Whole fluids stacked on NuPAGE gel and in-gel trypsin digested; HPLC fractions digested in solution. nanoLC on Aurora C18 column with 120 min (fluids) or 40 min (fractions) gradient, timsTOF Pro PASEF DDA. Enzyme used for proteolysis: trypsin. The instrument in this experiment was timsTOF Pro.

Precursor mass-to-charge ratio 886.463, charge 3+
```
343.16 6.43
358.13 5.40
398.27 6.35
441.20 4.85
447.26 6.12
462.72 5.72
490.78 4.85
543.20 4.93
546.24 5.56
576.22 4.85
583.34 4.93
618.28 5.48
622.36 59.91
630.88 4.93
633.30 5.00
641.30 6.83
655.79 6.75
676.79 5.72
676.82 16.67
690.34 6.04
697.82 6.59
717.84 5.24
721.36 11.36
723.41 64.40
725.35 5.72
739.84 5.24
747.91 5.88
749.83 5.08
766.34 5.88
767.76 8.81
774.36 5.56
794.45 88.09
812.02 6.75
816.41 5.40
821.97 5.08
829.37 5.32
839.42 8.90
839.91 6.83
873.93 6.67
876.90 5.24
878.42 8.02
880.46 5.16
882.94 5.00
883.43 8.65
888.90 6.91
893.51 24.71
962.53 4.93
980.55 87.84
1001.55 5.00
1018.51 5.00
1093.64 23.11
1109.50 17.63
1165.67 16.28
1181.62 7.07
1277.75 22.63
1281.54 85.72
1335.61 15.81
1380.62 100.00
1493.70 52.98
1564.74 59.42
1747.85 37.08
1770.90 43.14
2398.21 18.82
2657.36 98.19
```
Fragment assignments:
* 358.13 = b4
* 447.26 = y8++
* 490.78 = y9++
* 546.24 = b11-H2O++
* 622.36 = y5
* 630.88 = y12-NH3++
* 723.41 = y6
* 774.36 = b16-NH3++
* 794.45 = y7
* 839.42 = b17++
* 873.93 = b18-H2O++
* 880.46 = precursor-H2O+++
* 882.94 = b18++
* 883.43 = b18++ isotope
* 893.51 = y8
* 962.53 = y9-H2O
* 980.55 = y9
* 1018.51 = b21++
* 1093.64 = y10
* 1109.50 = b11
* 1277.75 = y12
* 1281.54 = b13
* 1380.62 = b14
* 1493.70 = b15
* 1564.74 = b16
* 1747.85 = b18-NH3
* 2398.21 = b24
* 2657.36 = precursor
Sequence: DGANPGFHEAIGDVLALSVATPQHLK (0.90)
Molecular formula: C118H185N33O37; Calculated mass: 2656.3609 Da; Measured neutral mass: 2656.367 Da